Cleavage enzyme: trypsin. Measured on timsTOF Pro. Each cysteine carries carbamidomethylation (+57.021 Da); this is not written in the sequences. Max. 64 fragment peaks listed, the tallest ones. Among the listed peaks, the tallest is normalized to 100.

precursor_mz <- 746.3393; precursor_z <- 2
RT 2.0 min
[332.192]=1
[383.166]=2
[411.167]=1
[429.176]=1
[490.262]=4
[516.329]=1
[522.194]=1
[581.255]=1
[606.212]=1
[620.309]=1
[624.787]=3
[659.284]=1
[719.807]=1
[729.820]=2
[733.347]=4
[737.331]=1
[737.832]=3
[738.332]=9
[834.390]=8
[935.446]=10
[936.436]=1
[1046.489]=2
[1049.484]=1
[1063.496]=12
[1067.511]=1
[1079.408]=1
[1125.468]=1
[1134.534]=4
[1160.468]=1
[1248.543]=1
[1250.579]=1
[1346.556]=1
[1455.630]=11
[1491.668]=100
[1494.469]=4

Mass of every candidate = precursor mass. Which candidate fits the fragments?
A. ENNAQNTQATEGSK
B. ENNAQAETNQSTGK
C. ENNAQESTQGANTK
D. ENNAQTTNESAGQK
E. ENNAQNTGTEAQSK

D - ENNAQTTNESAGQK.

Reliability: confident, 99%
Fragment matches: 332.192 [y3+]; 490.262 [y5+]; 733.347 [y7+]; 834.390 [y8+]; 935.446 [y9+]; 1063.496 [y10+]; 1134.534 [y11+]; 624.787 [y12++]; 429.176 [b4+]; 1160.468 [b11+]; 1046.489 [y10-NH3+]; 411.167 [b4-H2O+]; 737.331 [precursor-H2O++]; 737.832 [precursor-NH3++]; 1491.668 [precursor+]